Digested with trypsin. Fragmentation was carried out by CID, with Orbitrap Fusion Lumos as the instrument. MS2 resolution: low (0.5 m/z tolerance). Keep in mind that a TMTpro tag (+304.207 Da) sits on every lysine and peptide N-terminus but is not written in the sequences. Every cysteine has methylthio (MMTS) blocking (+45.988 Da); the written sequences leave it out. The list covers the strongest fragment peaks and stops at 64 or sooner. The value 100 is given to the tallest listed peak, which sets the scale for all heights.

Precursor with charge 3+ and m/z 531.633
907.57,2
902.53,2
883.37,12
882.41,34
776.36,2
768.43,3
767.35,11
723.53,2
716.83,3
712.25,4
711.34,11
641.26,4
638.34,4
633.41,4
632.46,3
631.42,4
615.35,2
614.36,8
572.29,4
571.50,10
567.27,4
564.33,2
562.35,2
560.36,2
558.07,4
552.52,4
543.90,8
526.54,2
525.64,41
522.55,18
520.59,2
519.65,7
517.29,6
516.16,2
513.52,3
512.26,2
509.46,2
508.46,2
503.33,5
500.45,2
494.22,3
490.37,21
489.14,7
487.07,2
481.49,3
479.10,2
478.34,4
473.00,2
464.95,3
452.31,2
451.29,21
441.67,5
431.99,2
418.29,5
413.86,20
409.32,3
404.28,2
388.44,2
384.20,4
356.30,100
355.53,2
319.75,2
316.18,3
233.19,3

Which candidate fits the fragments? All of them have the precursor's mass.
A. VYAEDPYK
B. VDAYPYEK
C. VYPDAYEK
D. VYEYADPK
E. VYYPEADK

A (VYAEDPYK). Match counts for b and y ions: 12 for A, 3 for B, 5 for C, 4 for D and 6 for E.

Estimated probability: 0.99
Labelled peaks: 356.30 y3++; 525.64 precursor-H2O+++; 882.41 b5+; 490.37 b6++; 451.29 y1+; 413.86 y4++; 883.37 b5+ isotope; 767.35 b4+; 711.34 y3+; 571.50 b7++; 614.36 y2+; 441.67 b5++; 638.34 b3+; 384.20 b4++; 712.25 y3+ isotope; 478.34 y5++; 567.27 b2+; 768.43 b4+ isotope; 452.31 y1+ isotope; 615.35 y2+ isotope; 404.28 b1+